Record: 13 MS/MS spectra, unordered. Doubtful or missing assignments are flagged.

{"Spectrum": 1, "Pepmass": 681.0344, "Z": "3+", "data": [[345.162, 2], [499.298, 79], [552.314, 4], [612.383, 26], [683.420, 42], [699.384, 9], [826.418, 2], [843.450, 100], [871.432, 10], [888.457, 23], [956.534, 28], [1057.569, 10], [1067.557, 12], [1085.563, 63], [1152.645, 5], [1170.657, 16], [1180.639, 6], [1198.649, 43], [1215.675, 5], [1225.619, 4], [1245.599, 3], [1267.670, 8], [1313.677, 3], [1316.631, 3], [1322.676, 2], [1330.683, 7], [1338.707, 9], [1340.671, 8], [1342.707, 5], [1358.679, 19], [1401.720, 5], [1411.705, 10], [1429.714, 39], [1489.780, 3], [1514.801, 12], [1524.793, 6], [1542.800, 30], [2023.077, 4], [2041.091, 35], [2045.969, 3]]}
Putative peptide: SLHTLFGDK(+86.04)LC(+57.02)AIPNLR
Confidence: 90%
Monoisotopic mass: 2040.0826 Da
Matched intensity: 90%
Bond coverage: 8 of 16
Taxon: Mus musculus
Residues the ladder does not order: S1-L5, G7-D8, P14-R17
Assignments: 843.45 -> y(7), 499.30 -> y(4), 1085.56 -> b(9), 1198.65 -> b(10), 683.42 -> y(6), 1429.71 -> b(12), 2041.09 -> precursor, 1542.80 -> b(13), 956.53 -> y(8), 612.38 -> y(5), 1358.68 -> b(11), 1170.66 -> y(9), 1514.80 -> a(13), 1067.56 -> b(9)-18, 871.43 -> b(8), 1411.71 -> b(12)-18, 1057.57 -> a(9), 699.38 -> b(6), 1340.67 -> b(11)-18, 1330.68 -> a(11), 1524.79 -> b(13)-18, 1180.64 -> b(10)-18, 1342.71 -> y(11), 1401.72 -> a(12), 552.31 -> b(5), 1489.78 -> y(12), 826.42 -> y(7)-17, 345.16 -> int LC(+57.02)A

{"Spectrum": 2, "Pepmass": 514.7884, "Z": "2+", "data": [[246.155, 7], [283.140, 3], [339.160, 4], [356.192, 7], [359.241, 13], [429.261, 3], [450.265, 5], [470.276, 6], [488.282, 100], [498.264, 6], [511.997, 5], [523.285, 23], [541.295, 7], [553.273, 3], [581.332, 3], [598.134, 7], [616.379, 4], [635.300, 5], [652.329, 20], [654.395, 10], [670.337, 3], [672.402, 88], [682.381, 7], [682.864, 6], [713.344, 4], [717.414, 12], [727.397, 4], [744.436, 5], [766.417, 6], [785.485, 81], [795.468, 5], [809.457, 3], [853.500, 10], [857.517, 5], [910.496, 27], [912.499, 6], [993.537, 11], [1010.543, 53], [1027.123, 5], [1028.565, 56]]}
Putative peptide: ENLK(+56.03)EIAR
Confidence: 90%
Monoisotopic mass: 1027.5662 Da
Matched intensity: 66%
Bond coverage: 6 of 7
Taxon: Mus musculus
Residues the ladder does not order: A7-R8
Assignments: 488.28 -> y(4), 672.40 -> y(5), 785.49 -> y(6), 1028.57 -> precursor, 523.29 -> b(4)-18, 652.33 -> b(5)-18, 359.24 -> y(3), 654.40 -> y(5)-18, 541.30 -> b(4), 246.16 -> y(2), 470.28 -> y(4)-18, 450.27 -> y(7)^2, 339.16 -> b(3)-18, 670.34 -> b(5)

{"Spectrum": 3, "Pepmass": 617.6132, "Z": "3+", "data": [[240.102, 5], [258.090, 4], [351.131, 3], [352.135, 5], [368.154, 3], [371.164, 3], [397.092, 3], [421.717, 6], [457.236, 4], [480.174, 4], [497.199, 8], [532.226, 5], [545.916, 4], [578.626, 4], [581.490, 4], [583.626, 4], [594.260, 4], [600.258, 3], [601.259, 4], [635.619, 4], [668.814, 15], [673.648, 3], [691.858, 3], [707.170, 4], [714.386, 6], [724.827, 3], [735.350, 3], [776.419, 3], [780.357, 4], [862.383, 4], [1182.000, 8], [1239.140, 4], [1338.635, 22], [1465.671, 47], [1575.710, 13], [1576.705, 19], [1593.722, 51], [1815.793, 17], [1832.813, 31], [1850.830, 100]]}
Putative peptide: EQQEYMEAQEKSHK(+86.04)
Confidence: 20%
Also possible: EQQEYMEAQEK(+86.04)SHK, 20%
The fragments leave the site open.
Assignments (first sequence): 1850.83 -> precursor, 1593.72 -> y(12), 1465.67 -> y(11), 1576.71 -> y(12)-17, 668.81 -> y(10)^2, 1575.71 -> y(12)-18, 497.20 -> b(4)-18, 714.39 -> y(5), 421.72 -> y(6)^2, 240.10 -> b(2)-18, 457.24 -> y(3), 368.15 -> b(3)-18, 724.83 -> y(11)-17^2

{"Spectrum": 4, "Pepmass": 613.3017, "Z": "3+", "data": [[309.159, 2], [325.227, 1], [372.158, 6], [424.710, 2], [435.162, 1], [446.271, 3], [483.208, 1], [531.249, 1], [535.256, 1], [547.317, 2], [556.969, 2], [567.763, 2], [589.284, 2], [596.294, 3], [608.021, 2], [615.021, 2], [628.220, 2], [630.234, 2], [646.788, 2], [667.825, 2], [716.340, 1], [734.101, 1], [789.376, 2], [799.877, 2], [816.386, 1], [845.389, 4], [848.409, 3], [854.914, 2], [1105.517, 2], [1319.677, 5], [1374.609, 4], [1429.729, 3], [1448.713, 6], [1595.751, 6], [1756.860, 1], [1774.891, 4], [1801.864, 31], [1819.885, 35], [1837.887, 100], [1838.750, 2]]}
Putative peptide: ELM(+15.99)EEKK(+86.04)DEGTGTLR
Confidence: 45%
Also possible: ELM(+15.99)EEK(+86.04)KDEGTGTLR, 45%
The fragments leave the site open.
Taxon: Mus musculus
Assignments (first sequence): 1837.89 -> precursor, 1448.71 -> y(12), 372.16 -> b(3)-18, 1595.75 -> y(13), 1319.68 -> y(11), 1374.61 -> b(11)-18, 446.27 -> y(4), 848.41 -> y(8), 547.32 -> y(5), 854.91 -> y(14)^2, 424.71 -> y(8)^2, 1105.52 -> b(8), 630.23 -> b(5)-18, 789.38 -> y(13)-18^2, 716.34 -> y(12)-17^2

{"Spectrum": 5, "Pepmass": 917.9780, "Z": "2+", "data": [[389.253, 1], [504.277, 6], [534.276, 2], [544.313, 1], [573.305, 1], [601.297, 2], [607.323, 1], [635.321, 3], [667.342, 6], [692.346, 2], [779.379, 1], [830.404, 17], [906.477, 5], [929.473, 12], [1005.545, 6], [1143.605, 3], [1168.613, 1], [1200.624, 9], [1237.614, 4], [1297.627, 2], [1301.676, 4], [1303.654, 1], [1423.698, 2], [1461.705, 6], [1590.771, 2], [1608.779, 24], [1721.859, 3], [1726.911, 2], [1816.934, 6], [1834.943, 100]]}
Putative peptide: LLFC(+57.02)TGK(+86.04)VYYDLTR
Confidence: 90%
Monoisotopic mass: 1833.9335 Da
Matched intensity: 90%
Bond coverage: 11 of 13
Taxon: Mus musculus
Residues the ladder does not order: L12-R14
Assignments: 1834.94 -> precursor, 1608.78 -> y(12), 830.40 -> y(6), 929.47 -> y(7), 1200.62 -> y(9), 1461.71 -> y(11), 504.28 -> y(4), 1005.55 -> b(8), 667.34 -> y(5), 906.48 -> b(7), 1301.68 -> y(10), 1143.61 -> y(8), 635.32 -> b(5), 1721.86 -> y(13), 1590.77 -> y(12)-18, 534.28 -> b(4), 692.35 -> b(6), 1168.61 -> b(9), 389.25 -> y(3), 607.32 -> a(5)

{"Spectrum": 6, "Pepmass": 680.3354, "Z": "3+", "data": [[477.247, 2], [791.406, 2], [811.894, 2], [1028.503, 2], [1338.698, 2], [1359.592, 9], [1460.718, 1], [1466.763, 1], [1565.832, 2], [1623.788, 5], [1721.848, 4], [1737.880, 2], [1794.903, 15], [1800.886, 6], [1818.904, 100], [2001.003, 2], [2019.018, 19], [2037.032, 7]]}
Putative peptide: GYPVYSHTEK(+86.04)SNIAMQK
Confidence: 35%
Assignments: 1818.90 -> y(15), 1800.89 -> y(15)-18, 1721.85 -> y(14), 811.89 -> y(13)^2, 477.25 -> y(4), 791.41 -> y(7)

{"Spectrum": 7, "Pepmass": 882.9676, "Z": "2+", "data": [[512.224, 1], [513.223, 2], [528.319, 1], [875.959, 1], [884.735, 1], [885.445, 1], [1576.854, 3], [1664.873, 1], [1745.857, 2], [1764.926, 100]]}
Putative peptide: TSHWPK(+86.04)DVSLAPNVK
Confidence: 25%
Also possible: TSHWPKDVSLAPNVK(+86.04), 10%
The fragments leave the site open.
Assignments (first sequence): 1764.93 -> precursor, 1576.85 -> y(13), 528.32 -> y(5), 512.22 -> b(4)

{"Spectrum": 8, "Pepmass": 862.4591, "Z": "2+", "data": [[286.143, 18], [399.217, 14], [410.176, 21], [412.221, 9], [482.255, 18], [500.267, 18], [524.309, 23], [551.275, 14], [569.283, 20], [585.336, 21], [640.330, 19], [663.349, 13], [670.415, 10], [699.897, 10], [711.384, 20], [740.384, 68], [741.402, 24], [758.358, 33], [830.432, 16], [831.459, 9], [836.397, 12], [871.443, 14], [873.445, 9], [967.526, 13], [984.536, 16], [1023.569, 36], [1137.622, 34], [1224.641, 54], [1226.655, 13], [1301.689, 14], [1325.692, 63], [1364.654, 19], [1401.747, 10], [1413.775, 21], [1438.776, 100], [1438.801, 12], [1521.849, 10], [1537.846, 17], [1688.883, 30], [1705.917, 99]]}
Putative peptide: DAVITSNGLLTDK(+86.04)YK
Confidence: 85%
Monoisotopic mass: 1722.9040 Da
Matched intensity: 60%
Bond coverage: 10 of 14
Taxon: Mus musculus
Residues the ladder does not order: D1-A2, T11-D12, K13-K15
Assignments: 1438.78 -> y(12), 740.38 -> y(5), 1325.69 -> y(11), 1224.64 -> y(10), 1023.57 -> y(8), 1137.62 -> y(9), 758.36 -> b(8), 524.31 -> y(3), 711.38 -> y(12)-17^2, 569.28 -> b(6)-18, 482.26 -> b(5)-18, 286.14 -> b(3), 500.27 -> b(5), 1537.85 -> y(13), 984.54 -> b(10), 871.44 -> b(9), 399.22 -> b(4), 967.53 -> b(10)-17, 663.35 -> y(11)^2

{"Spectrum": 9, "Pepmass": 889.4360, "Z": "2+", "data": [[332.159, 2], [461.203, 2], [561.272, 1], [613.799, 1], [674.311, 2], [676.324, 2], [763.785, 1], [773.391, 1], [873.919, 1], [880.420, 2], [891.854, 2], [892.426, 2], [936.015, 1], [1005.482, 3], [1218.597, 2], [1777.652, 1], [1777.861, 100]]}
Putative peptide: SPFEVNVDK(+86.04)AQGDASK
Confidence: 40%
Assignments: 1777.86 -> precursor, 1005.48 -> y(9), 461.20 -> b(4), 1218.60 -> y(11), 332.16 -> b(3), 880.42 -> precursor-18^2, 676.32 -> y(7), 674.31 -> b(6), 773.39 -> b(7)

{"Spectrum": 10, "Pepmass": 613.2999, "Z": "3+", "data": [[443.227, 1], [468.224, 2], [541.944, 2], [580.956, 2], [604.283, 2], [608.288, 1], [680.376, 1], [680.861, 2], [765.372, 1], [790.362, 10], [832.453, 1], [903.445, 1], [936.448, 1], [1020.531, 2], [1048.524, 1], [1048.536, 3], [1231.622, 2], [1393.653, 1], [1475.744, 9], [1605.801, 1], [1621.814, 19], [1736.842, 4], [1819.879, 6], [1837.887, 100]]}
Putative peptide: TDFDKNK(+86.04)IWYEHR
Confidence: 85%
Monoisotopic mass: 1836.8795 Da
Matched intensity: 83%
Bond coverage: 6 of 12
Taxon: Mus musculus
Residues the ladder does not order: F3-K5, N6-K7, Y10-R13
Assignments: 1837.89 -> precursor, 1621.81 -> y(11), 790.36 -> y(5), 1736.84 -> y(12), 1048.54 -> b(8), 468.22 -> b(7)^2, 1020.53 -> a(8), 1231.62 -> y(8), 604.28 -> y(4), 903.45 -> y(6), 443.23 -> y(6)-18^2

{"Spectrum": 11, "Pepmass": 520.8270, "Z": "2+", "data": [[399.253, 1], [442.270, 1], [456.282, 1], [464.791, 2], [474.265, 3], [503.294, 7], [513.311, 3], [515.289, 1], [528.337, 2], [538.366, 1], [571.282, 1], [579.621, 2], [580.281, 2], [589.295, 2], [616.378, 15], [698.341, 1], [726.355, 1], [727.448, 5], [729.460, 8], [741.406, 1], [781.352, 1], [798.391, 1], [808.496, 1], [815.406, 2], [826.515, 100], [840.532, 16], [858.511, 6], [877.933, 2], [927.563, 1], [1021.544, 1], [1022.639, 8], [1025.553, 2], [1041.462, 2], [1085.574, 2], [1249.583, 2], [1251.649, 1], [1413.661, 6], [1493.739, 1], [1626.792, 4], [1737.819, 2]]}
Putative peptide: LTPILK(+86.04)NR
Confidence: 90%
Monoisotopic mass: 1039.6390 Da
Matched intensity: 59%
Bond coverage: 5 of 7
Taxon: Mus musculus
Residues the ladder does not order: K6-R8
Assignments: 826.52 -> y(6), 616.38 -> y(4), 729.46 -> y(5), 503.29 -> y(3), 538.37 -> b(5), 927.56 -> y(7)

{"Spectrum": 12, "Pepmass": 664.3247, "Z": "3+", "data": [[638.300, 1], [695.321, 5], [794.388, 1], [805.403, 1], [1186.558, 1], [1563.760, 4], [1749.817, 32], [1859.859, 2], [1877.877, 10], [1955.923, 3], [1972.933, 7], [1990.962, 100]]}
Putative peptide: IQGEYK(+86.04)YTQVGPDHNR
Confidence: 40%
Assignments: 1990.96 -> precursor, 1749.82 -> y(14), 1877.88 -> y(15), 695.32 -> y(6), 1563.76 -> y(12), 1859.86 -> y(15)-18, 794.39 -> y(7), 1186.56 -> y(10), 638.30 -> y(5), 805.40 -> b(6)

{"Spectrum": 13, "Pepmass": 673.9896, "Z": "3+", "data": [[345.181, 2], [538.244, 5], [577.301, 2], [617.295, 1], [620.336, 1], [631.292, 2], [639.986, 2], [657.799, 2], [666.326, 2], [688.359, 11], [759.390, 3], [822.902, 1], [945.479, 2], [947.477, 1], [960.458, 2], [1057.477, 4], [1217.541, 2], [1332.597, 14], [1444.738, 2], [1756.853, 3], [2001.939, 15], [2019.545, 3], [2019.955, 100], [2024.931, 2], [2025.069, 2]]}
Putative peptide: EHN(+0.98)GHITGIDWAPK(+86.04)SDR
Confidence: 40%
Assignments: 2019.96 -> precursor, 1332.60 -> b(12), 688.36 -> y(5), 538.24 -> b(10)^2, 1057.48 -> b(10)-18, 759.39 -> y(6), 1444.74 -> y(12), 945.48 -> y(7), 960.46 -> b(9), 666.33 -> y(11)^2, 631.29 -> b(11)^2, 657.80 -> b(12)-18^2

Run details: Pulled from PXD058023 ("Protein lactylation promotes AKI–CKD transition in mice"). Sample species: Mus musculus. For digestion, trypsin was used. Spectra from timsTOF Pro. Fragment m/z values are singly charged equivalents where a charge could be assigned, and as recorded otherwise.